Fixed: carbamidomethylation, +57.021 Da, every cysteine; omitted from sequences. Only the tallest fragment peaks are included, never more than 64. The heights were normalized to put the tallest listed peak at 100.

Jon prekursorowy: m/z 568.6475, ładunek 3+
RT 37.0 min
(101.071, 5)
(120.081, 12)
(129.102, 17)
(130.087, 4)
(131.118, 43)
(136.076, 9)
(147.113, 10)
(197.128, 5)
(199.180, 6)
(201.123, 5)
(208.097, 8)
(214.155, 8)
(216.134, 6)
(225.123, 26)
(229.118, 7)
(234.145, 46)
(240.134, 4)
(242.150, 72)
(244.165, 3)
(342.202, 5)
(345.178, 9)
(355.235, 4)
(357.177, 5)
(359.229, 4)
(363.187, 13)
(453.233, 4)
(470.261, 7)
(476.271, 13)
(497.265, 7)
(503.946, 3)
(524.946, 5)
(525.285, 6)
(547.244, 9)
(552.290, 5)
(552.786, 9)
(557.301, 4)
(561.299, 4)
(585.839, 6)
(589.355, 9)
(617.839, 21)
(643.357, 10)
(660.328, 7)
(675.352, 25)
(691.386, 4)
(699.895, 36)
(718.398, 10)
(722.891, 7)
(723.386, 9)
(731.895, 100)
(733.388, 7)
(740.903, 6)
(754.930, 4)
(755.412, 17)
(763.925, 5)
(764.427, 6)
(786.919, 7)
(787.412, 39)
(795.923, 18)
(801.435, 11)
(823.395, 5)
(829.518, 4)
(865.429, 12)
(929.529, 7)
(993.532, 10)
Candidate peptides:
* LQLDLQKM[+15.9949]ELLESK: 99%
Modified residues: oxidation on M8 | Monoisotopic mass: 1702.9175 Da | Precursor mass error: +1.8 ppm | Bond coverage: 13 of 13 | Observed mass: 1702.921 Da | Order not shown by the fragments: none
Explained peaks:
y1+ 147.11
y2+ 234.15
y3+ 363.19
y4+ 476.27
y5+ 589.36
y6+ 718.40
y7+ 865.43
y8+ 993.53
y8++ 497.27
y9++ 561.30
y10++ 617.84
y11++ 675.35
y12++ 731.90
y13++ 795.92
b2+ 242.15
b3+ 355.24
b4+ 470.26
y1-H2O+ 129.10
y1-NH3+ 130.09
y2-H2O+ 216.13
y3-H2O+ 345.18
y7-CH4SO+ 801.44
y8-CH4SO+ 929.53
y9-H2O++ 552.29
y9-NH3++ 552.79
y10-CH4SO++ 585.84
y11-CH4SO++ 643.36
y12-CH4SO++ 699.90
y12-H2O++ 722.89
y12-NH3++ 723.39
y13-CH4SO++ 763.93
y13-H2O++ 786.92
y13-NH3++ 787.41
b2-NH3+ 225.12
b4-NH3+ 453.23
a2+ 214.16
int LD-CO 201.12
int LD 229.12
int LDL 342.20
int QLD 357.18
imm Q 101.07
y13-CH4SO++ iso1 764.43

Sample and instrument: The sample: run type: standard; material: synthetic tryptic peptide pool. Measured on Orbitrap Fusion ETD (HCD). No biological sample was used; the peptides were synthesised.